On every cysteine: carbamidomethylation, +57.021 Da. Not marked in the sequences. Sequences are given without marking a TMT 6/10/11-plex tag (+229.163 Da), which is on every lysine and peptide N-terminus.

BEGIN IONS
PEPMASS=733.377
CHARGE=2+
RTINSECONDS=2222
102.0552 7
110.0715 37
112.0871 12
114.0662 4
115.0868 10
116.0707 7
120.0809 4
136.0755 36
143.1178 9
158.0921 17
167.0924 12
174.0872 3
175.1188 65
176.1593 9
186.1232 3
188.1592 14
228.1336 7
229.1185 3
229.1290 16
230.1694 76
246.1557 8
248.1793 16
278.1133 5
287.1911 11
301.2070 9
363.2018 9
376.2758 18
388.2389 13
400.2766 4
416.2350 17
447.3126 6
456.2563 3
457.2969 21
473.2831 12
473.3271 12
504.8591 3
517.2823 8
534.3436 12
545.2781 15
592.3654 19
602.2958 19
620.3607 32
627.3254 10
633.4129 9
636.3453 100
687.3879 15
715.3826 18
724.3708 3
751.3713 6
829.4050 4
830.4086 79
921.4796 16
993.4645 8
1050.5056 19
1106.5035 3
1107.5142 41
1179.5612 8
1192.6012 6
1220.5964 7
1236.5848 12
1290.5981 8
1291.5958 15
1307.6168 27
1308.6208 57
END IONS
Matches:
* GEEGLDYGGLAR	low, 50%
* GEEGLDYGGIAR	low, 50%
The I/L forms fit the peaks equally well.
Neutral mass: 1464.739 Da
Ions assigned for the first candidate:
immonium E: 102.0552
immonium R-NH3: 112.0871
immonium Y: 136.0755
y1-NH3: 158.0921
y1: 175.1188
internal GGL: 228.1336
internal LD: 229.1185
y2-NH3: 229.1290
intact tag: 230.1694
y2: 246.1557
internal YGG: 278.1133
b1: 287.1911
a2: 388.2389
b2: 416.2350
y5-NH3: 456.2563
y5: 473.2831
a3: 517.2823
b3: 545.2781
b4: 602.2958
y6: 636.3453
a5: 687.3879
b5: 715.3826
parent-H2O^2+: 724.3708
y7: 751.3713
b6: 830.4086
y9: 921.4796
b7: 993.4645
b9: 1107.5142
y11: 1179.5612
a10: 1192.6012
b10: 1220.5964

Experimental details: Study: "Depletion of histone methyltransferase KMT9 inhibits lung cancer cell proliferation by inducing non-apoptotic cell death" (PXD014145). The sample was prepared from Homo sapiens. Experimental condition: strain: A549; material: cells; time: 3 days after transfection; medium: DMEM with 10% fetal calf serum; mixed conditions: siControl and siKMT9alpha knock-down, 4 replicates each. The peptides result from digestion with trypsin. Instrument: Q Exactive, HCD.